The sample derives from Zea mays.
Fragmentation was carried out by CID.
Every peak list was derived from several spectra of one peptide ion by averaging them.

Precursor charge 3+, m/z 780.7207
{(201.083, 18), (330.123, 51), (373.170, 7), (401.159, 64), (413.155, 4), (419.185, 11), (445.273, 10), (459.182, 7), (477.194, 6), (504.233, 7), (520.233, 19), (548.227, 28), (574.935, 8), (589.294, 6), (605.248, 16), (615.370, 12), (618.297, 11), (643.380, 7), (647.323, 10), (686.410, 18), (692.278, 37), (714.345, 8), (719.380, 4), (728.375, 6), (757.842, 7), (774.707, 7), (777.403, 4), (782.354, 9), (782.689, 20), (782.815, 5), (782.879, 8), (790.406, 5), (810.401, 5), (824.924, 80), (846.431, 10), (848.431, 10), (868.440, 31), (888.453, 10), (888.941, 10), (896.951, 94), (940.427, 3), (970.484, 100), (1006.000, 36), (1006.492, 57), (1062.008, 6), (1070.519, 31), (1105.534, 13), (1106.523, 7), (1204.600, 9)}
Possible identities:
#1 AEEAFGSPPHIVVC[Carbamidomethyl]C[Carbamidomethyl]AGLLNAK: 99%
Calculated mass: 2339.1402 Da
Matched intensity: 82%
Cleavages seen: 12 of 21
Peak assignments: 201.083 = b2 | 330.123 = b3 | 373.170 = a4 | 401.159 = b4 | 445.273 = y4 | 477.194 = int(EEAF) | 520.233 = a5 | 548.227 = b5 | 605.248 = b6 | 615.370 = y6 | 618.297 = b12++ | 643.380 = int(PPHIVV) | 686.410 = y7 | 692.278 = b7 | 774.707 = prec-H2O+++ | 824.924 = y15++ | 846.431 = y8 | 868.440 = y16++ | 896.951 = y17++ | 970.484 = y18++ | 1006.000 = y19++ | 1006.492 = y19++ 13C | 1070.519 = y20++ | 1105.534 = y10 | 1106.523 = y10 13C | 1204.600 = y11